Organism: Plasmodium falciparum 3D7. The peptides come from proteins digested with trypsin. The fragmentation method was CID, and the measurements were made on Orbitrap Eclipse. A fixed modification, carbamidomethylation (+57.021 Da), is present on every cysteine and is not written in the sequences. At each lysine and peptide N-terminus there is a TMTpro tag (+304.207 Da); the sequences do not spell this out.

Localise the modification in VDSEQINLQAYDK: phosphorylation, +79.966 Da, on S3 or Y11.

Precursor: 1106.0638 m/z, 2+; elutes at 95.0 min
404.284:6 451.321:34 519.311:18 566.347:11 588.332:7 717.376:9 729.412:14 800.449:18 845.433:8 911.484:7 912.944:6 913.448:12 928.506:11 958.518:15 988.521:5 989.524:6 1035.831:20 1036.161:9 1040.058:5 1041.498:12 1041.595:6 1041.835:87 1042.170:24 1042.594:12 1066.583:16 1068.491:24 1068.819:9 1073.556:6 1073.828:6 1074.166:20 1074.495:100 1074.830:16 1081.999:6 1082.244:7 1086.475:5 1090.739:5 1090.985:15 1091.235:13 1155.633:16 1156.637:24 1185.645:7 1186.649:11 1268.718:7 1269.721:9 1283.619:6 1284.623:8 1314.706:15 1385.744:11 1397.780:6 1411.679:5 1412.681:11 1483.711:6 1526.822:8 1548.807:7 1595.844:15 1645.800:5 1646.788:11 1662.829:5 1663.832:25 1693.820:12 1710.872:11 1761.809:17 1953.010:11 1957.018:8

The location is S3: VDS[+79.9663]EQINLQAYDK. The fragment evidence, y3 at 729.412, y4 at 800.449 and y7 at 1155.633, agrees with S3 but not with Y11.

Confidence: almost certain
Annotated peaks:
  451.321 y1
  800.449 y4
  519.311 b2
  1155.633 y7
  958.518 b6-H3PO4
  729.412 y3
  566.347 y2
  928.506 y5
  1186.649 b8-H3PO4 isotope
  1269.721 y8 isotope
  717.376 b4-H3PO4
  1284.623 b8 isotope
  845.433 b5-H3PO4
  1185.645 b8-H3PO4
  911.484 y5-NH3
  588.332 b3-H3PO4
  1268.718 y8
  404.284 b1
  1283.619 b8
  1041.595 y6
  1662.829 b12-H3PO4
  1411.679 b9